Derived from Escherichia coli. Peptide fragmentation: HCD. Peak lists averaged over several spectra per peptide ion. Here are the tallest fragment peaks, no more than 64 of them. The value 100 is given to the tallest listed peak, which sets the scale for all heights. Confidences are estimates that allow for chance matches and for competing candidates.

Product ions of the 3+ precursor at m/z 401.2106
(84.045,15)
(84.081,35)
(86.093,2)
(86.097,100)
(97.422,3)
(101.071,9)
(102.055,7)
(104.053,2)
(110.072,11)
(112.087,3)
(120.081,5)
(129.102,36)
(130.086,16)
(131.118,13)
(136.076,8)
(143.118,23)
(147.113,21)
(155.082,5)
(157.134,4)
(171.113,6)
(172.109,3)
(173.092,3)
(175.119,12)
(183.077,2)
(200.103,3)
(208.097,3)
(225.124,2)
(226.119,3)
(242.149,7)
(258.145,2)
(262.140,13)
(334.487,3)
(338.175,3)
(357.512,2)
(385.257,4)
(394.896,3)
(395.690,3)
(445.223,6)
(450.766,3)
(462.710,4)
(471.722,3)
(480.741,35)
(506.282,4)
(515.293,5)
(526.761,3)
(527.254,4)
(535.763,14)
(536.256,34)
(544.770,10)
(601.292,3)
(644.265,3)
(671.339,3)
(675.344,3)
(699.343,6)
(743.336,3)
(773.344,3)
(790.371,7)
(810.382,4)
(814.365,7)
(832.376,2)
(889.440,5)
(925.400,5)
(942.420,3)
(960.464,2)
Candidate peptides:
1. IQAVDRQEDK, 0.99
Modified residues: none
Molecular formula: C49H84N16O19
Monoisotopic mass: 1200.6099 Da
Bonds covered: 7 of 9
Protein match: Glycine cleavage system transcriptional activator (gcvA, P0A9F6)
Taxon: Escherichia coli
Order taken from the database: R6-E8
Peak identities: 84.045 immonium E-18, 84.081 immonium K-17, 86.097 immonium L/I, 101.071 immonium Q, 102.055 immonium E, 112.087 immonium R-17, 129.102 y1-18, 130.086 y1-17, 143.118 AV-28 internal, 147.113 y1, 171.113 AV internal, 172.109 QA-28 internal, 200.103 QA internal, 225.124 b2-17, 242.149 b2, 262.140 y2, 338.175 y5(2+), 395.690 y6(2+), 445.223 y7(2+), 480.741 y8(2+), 535.763 y9-18(2+), 536.256 y9-17(2+), 544.770 y9(2+), 675.344 y5, 773.344 y6-17, 790.371 y6, 889.440 y7, 960.464 y8